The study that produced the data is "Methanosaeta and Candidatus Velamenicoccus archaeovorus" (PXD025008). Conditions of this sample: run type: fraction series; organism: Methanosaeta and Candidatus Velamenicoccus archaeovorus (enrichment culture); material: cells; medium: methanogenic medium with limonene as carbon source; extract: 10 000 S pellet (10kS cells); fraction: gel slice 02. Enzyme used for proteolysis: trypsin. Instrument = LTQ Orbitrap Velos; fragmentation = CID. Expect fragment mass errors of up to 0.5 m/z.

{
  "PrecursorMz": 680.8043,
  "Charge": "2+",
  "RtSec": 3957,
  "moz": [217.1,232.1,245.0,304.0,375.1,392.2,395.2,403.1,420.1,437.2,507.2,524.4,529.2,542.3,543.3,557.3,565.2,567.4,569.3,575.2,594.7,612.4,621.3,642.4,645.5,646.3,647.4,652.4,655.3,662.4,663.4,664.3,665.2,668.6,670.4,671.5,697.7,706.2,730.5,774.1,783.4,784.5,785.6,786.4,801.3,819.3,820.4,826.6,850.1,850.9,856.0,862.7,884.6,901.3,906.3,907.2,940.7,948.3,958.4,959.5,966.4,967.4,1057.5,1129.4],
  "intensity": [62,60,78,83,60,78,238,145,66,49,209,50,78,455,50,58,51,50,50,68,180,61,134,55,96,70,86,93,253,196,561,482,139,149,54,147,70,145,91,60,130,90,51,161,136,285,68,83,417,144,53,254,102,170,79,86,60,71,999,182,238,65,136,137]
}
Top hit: GDMVGDMLFYGR - 0.99
Monoisotopic mass: 1359.5951 Da
Precursor mass error: -0.8 ppm
Explained intensity: 49%
Cleavages seen: 10 of 11
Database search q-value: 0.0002
Measured neutral mass: 1359.594 Da
Matched peaks:
ion	m/z
y2	232.1
b3	304.0
a4	375.1
y3	395.2
b4	403.1
y9++	529.2
y4	542.3
y4 M+1	543.3
b6-H2O	557.3
b6	575.2
y10++	594.7
y11++	652.4
y5	655.3
b7	706.2
y6	786.4
b8-H2O	801.3
b8	819.3
b8 M+1	820.4
y7	901.3
b9-H2O	948.3
y8	958.4
y8 M+1	959.5
b9	966.4
b9 M+1	967.4
y9	1057.5
b10	1129.4